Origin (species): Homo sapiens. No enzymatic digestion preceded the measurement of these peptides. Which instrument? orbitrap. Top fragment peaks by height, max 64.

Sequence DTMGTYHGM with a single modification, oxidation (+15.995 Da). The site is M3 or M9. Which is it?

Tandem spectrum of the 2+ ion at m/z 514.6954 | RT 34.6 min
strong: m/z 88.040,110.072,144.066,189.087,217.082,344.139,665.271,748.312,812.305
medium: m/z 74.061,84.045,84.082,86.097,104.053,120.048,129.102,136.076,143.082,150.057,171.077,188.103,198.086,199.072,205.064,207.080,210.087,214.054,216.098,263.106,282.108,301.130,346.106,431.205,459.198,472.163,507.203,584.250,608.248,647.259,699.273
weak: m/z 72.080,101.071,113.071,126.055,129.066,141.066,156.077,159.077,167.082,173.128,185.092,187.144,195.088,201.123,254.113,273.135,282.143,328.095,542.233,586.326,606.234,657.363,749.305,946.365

The modification resides on M3; written in full, DTM[Oxidation]GTYHGM. The evidence from y2 at 207.080, y3 at 344.139 and y6 at 665.271 fits M3 and not M9.

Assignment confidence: 99%
Fragment assignments: Imm-T (74.061); a1 (88.040); Imm-M (104.053); Imm-H (110.072); Imm-Y (136.076); internal GT-H2O (141.066); y1 (150.057); internal GT (159.077); a2 (189.087); internal HG (195.088); b2-H2O (199.072); internal M[Oxidation]G (205.064); y2 (207.080); b2 (217.082); internal YH-CO (273.135); internal YH (301.130); y3 (344.139); b3-H2O (346.106); internal GTYH (459.198); y4 (507.203); y5 (608.248); y6-H2O (647.259); y6 (665.271); y7-CH4SO (748.312); y7 (812.305)